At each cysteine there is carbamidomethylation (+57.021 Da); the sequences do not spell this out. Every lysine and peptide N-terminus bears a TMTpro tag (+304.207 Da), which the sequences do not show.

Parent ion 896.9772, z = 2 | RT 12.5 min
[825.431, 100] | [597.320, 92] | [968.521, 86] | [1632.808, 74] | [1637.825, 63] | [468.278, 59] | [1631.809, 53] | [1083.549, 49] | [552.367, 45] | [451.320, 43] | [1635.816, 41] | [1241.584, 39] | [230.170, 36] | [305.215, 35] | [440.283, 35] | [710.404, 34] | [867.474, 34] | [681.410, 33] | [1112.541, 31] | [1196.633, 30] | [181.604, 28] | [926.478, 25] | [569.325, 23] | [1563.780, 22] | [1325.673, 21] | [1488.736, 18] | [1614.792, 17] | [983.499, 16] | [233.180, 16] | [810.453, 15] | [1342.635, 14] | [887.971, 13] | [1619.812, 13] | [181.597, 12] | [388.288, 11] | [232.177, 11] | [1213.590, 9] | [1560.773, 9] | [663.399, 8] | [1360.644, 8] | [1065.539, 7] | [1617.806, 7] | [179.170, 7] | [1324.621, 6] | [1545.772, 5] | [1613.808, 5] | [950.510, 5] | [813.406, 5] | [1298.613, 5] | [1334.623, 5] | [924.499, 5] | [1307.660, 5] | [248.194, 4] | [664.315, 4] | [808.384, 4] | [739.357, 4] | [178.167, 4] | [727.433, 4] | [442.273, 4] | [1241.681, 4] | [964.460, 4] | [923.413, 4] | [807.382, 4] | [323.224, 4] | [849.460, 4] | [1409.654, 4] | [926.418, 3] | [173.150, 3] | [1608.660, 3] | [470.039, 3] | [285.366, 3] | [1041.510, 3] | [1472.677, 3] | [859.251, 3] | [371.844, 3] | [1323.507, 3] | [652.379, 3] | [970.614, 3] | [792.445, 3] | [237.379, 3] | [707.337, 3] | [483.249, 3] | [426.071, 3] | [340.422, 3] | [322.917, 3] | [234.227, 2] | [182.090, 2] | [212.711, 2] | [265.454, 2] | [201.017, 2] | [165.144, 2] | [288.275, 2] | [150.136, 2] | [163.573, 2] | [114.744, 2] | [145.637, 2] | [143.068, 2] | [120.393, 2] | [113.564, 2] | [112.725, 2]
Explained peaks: 825.43 is b4 | 597.32 is b2 | 968.52 is y6 | 468.28 is b1 | 1083.55 is y7 | 552.37 is y2 | 451.32 is y1 | 1241.58 is b8 | 305.22 is cleaved tag | 440.28 is a1 | 710.40 is b3 | 867.47 is y5 | 681.41 is y3 | 1112.54 is b7 | 1196.63 is y8 | 926.48 is b5 | 569.33 is a2 | 1325.67 is y9 | 983.50 is b6 | 810.45 is y4 | 1342.64 is b9 | 887.97 is precursor-H2O++ | 1213.59 is a8 | 663.40 is y3-H2O | 1065.54 is y7-H2O | 1324.62 is b9-H2O | 950.51 is y6-H2O | 1307.66 is y9-H2O | 849.46 is y5-H2O | 792.45 is y4-H2O
Ranking:
1. YEIDTGEETK - 99%
Modified residues: only the fixed ones; Molecular formula: C66[13C]14H127N13[15N]4O28; Theoretical neutral mass: 1791.9388 Da; Error: +0.6 ppm; Explained intensity: 60%; Bond coverage: 9 of 9; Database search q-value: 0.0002; Protein's organism: Mus musculus; Order not fixed by the main ion series: none

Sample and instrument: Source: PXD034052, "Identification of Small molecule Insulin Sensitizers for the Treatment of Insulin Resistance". The sample originates from Mus musculus. Sample conditions: multiplex: pooled TMTpro-16plex channels of mixed experimental conditions. Digested with trypsin. Spectra from Orbitrap Eclipse, fragmentation method HCD.